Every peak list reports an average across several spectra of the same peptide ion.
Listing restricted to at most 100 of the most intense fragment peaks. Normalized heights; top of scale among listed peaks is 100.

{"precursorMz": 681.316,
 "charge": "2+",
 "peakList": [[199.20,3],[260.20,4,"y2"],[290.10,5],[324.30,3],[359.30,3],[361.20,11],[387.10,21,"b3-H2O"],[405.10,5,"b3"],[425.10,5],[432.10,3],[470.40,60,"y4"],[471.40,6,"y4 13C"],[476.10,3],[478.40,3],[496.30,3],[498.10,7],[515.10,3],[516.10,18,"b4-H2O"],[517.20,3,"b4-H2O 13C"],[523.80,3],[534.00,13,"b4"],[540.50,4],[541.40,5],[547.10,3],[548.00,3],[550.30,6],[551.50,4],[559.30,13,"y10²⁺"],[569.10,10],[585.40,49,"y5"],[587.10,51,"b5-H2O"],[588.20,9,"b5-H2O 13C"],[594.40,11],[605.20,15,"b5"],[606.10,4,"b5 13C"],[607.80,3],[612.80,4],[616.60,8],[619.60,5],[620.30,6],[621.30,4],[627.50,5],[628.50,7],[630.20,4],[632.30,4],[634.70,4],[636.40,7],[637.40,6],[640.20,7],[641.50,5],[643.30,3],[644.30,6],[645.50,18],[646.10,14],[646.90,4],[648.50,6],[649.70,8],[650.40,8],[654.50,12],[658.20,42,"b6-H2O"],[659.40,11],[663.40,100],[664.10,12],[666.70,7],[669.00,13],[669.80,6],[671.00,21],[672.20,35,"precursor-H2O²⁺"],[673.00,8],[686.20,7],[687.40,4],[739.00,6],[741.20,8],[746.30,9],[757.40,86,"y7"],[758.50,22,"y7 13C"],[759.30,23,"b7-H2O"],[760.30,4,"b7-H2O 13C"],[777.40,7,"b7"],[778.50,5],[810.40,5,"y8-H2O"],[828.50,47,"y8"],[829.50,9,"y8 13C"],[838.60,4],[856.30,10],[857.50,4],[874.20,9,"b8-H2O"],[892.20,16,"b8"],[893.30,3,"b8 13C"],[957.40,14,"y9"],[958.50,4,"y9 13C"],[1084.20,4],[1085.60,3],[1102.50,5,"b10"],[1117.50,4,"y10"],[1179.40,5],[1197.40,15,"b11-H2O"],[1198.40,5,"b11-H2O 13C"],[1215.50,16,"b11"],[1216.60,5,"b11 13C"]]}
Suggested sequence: EDC(+57.02)EAATDPLLK
Certainty: high, 99%
Other candidates: -
Calculated monoisotopic mass: 1360.6180 Da | Matched intensity: 56% | Backbone bonds with an ion: 8 of 11 | Residues whose order the peaks leave open: E1-D2, A6-T7, P9-L10

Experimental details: Sample from Schizosaccharomyces pombe. Fragmentation = CID. Low-resolution MS/MS; allow 0.5 m/z on fragment masses.